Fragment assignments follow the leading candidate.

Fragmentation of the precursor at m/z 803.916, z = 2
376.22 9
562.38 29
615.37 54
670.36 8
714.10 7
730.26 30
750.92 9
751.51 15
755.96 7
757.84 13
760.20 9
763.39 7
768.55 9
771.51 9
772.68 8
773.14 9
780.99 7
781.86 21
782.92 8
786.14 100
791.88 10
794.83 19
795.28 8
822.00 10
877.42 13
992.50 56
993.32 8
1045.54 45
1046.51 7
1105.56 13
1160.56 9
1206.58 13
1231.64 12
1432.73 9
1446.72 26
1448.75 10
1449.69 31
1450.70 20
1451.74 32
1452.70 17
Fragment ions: b7 992.50; y5 615.37; y9 1045.54; y6 730.26; b3 562.38; p-H2O^2 794.83; b9 1206.58; b8 1105.56; b6 877.42; y11 1231.64; b1 376.22; y10 1160.56; b11 1432.73; b7+i 993.32; y9+i 1046.51
Proposed sequence: [+304.2071]-AADSVEDITPER
Conf.: very high
Mods: a TMTpro tag on the N-terminus
Monoisotopic mass: 1605.8171 Da
Bond coverage: 8 of 11
Source protein: DNA topoisomerase 1 (topA, A0A291QD26)
Position in protein: 860-871
Species: Streptomyces formicae
Observed mass: 1605.817 Da

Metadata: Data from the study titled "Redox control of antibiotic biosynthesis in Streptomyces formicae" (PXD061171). The biological source of the sample is Streptomyces formicae. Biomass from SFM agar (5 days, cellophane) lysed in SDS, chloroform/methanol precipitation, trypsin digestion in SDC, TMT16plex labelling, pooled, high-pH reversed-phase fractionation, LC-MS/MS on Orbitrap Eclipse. Conditions of this sample: material: whole-cell biomass; medium: SFM agar; time: 5 days growth. The digestion used trypsin. Instrument used: Orbitrap Eclipse. Fragmentation used: CID. The fragment scans are low resolution (about ±0.5 m/z).